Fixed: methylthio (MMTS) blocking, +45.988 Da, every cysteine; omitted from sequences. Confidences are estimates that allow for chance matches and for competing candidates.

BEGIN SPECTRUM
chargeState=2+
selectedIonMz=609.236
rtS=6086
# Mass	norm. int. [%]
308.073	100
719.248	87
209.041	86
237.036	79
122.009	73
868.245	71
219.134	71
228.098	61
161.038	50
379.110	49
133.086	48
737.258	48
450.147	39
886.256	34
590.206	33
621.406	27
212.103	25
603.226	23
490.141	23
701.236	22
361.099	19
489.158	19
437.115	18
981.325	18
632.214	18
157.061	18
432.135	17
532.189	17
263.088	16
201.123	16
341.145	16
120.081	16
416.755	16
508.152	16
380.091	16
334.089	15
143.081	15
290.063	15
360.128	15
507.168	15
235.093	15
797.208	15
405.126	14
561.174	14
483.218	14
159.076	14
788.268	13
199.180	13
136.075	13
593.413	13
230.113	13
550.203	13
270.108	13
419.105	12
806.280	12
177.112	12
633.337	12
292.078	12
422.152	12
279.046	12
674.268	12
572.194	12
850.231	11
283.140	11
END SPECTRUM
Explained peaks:
  219.134 y2 +IS
  237.036 b2 +SC
  308.073 b3 +A
  379.110 b4 +A
  450.147 b5 +A
  507.168 b6 +G
  737.258 b8 +TE
  886.256 b9 +C
  201.123 y2-H2O
  290.063 b3-H2O
  361.099 b4-H2O
  432.135 b5-H2O
  489.158 b6-H2O
  590.206 b7-H2O
  719.248 b8-H2O
  868.245 b9-H2O
  981.325 b10-H2O
  209.041 a2
  422.152 a5
  143.081 int. AA
  159.076 int. GT
  212.103 int. AGT-H2O
  230.113 int. AGT
  235.093 int. CL-CO
  263.088 int. CL
  279.046 int. EC
  292.078 int. CAA
  380.091 int. TEC
  437.115 int. GTEC
Best match: SCAAAGTECLIS [99%]
Calculated mass: 1216.4596 Da
Intensity explained: 58%
Cleavages seen: 8 of 11
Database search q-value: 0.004
Source protein: Trypsin (P00761)
Protein's organism: Sus scrofa
Neutral mass: 1216.457 Da
Peptide ends: one end was not made by the enzyme
Stretches of unproven order: S1-C2, T7-E8, I11-S12

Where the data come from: The specimen is from Marchantia polymorpha. The digesting enzyme was trypsin. Which instrument and fragmentation? Orbitrap Exploris 480 and HCD.